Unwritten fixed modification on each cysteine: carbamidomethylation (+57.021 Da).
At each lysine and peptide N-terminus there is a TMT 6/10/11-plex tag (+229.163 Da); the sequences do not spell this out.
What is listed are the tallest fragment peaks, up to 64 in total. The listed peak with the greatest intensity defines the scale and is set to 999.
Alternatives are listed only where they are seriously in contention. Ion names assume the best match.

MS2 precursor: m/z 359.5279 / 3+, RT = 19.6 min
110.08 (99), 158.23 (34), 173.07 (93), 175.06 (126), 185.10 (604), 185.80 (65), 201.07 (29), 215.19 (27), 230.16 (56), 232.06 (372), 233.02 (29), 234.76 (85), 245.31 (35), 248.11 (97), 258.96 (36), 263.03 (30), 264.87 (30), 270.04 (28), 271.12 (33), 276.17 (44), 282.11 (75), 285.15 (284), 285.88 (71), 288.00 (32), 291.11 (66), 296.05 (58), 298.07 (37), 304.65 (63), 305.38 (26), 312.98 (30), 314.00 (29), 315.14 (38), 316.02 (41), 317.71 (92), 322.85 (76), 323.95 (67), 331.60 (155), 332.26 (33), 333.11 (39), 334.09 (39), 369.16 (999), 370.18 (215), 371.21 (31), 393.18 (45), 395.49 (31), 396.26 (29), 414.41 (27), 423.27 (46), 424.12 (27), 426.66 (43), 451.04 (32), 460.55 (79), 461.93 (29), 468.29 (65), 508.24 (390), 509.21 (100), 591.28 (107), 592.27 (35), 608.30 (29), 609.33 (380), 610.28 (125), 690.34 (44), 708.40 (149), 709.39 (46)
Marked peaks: Imm-H at 110.08; y1 at 175.06; y3++ at 185.10; y2 at 232.06; y4++ at 234.76; y5++ at 285.15; y3 at 369.16; y3 iso1 at 370.18; b1 at 393.18; y4 at 468.29; b2 at 508.24; b2 iso1 at 509.21; b3-H2O at 591.28; b3-H2O iso1 at 592.27; b3 at 609.33; b3 iso1 at 610.28; b4 at 708.40; b4 iso1 at 709.39
Top hit: YDTVHGR
ID confidence: near certain, 99%
Other contenders: none found
PTMs: only the fixed ones; Error: +0.5 ppm; Backbone bonds with an ion: 6 of 6; Observed mass: 1075.562 Da; Order not fixed by the main ion series: none

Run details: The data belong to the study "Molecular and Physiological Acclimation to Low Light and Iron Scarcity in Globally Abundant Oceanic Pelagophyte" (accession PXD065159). Organism: Pelagomonas calceolata. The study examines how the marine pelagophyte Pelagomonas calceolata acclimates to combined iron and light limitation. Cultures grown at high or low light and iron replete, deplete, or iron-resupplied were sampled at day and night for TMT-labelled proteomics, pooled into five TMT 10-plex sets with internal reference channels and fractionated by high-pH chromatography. Sample conditions: strain: CCMP1756; material: cells; medium: Aquil synthetic seawater; mixed conditions: iron replete, deplete and resupply at high and low light, day and night, plus pooled reference; fraction: 3. Proteolytic enzyme: trypsin. Measured on LTQ Orbitrap Velos (CID). Low-resolution MS/MS; allow 0.5 m/z on fragment masses.